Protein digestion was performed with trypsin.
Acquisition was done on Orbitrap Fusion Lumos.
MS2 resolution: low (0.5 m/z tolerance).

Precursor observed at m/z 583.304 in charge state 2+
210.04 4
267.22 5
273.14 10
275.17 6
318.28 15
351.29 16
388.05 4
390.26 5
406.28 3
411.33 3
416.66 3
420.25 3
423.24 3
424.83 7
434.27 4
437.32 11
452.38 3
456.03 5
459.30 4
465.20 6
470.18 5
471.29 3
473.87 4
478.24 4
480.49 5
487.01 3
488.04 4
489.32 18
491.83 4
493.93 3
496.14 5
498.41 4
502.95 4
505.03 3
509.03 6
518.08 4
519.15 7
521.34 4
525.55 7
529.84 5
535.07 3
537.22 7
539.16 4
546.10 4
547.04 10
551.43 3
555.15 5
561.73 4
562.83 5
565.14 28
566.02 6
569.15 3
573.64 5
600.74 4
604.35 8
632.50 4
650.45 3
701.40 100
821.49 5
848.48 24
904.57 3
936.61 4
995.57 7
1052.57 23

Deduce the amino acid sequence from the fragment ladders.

Neutral mass 1164.593 Da (precursor m/z 583.304, 2+).

y ladder, starting at 19.018 for water plus a proton, read from the C-terminus:
y? 390.26: +371.24 = an open gap
y? 489.32: +99.06 = V
y? 604.35: +115.03 = D
y? 701.40: +97.05 = P
y? 848.48: +147.08 = F
y? 995.57: +147.09 = F
y? 1052.57: +57.00 = G
Intact peptide (MH+) less the final y ion: 113.03 = L/I

The b-ion series, read from the N-terminus, with a start of 1.007 (one proton):
b? 318.28: +317.27 = a gap that could be M + W
b? 465.20: +146.92 = F
b? 904.57: +439.37 = an open gap
Delta (MH+ - H2O - last b): 243.02 = a gap that could be D + K/Q, or E + N, or G + W, or R + S

Given the precursor mass, the b ion at 904.57 and the y ion at 390.26 break bonds that are 128.22 apart: a gap that could be K/Q, or A + G

Putting the steps together: LGFFPDV{128.22}{243.02}. This is not a full sequence. Each L may be isoleucine.

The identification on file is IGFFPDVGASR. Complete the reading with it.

128.22 = GA (calculated 128.059)
243.02 = SR (calculated 243.133)
Total: 1164.593 Da calculated, 1164.593 Da from the precursor.

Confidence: 99%
What each peak is:
| m/z | ion |
|---|---|
| 701.40 | y7 |
| 848.48 | y8 |
| 1052.57 | y10 |
| 489.32 | y5 |
| 351.29 | y7++ |
| 318.28 | b3 |
| 437.32 | a4 |
| 604.35 | y6 |
| 995.57 | y9 |
| 465.20 | b4 |
| 390.26 | y4 |
| 904.57 | b9 |